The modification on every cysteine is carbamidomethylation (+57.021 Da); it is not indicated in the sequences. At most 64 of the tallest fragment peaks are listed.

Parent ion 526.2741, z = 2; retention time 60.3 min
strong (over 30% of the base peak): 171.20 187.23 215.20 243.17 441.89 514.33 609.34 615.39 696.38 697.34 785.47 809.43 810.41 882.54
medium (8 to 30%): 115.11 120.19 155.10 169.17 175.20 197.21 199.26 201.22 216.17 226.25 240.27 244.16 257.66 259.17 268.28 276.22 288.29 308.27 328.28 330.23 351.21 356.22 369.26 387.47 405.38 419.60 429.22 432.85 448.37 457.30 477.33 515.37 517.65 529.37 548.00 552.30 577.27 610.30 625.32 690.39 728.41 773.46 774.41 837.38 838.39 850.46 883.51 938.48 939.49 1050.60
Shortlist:
1) LELSGFETR [99%]
PTMs: none | Elemental formula: C46H74N12O16 | Neutral mass: 1050.534 Da | Order not fixed by the main ion series: F6-E7
What each peak is:
120.19	Imm-F
175.20	y1
215.20	a2
243.17	b2
259.17	y2-NH3
276.22	y2
328.28	a3
356.22	b3
405.38	y3 or y7 2+
552.30	y4
609.34	y5
610.30	y5 isotope
696.38	y6
697.34	y6 isotope
809.43	y7
938.48	y8

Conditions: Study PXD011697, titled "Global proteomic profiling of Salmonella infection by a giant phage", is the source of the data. The sample: organism: Salmonella enterica serovar Typhimurium; material: cells; medium: M9CA medium with glucose. Digested with trypsin. MS/MS acquired on Orbitrap Fusion Lumos. Expect fragment mass errors of up to 0.5 m/z.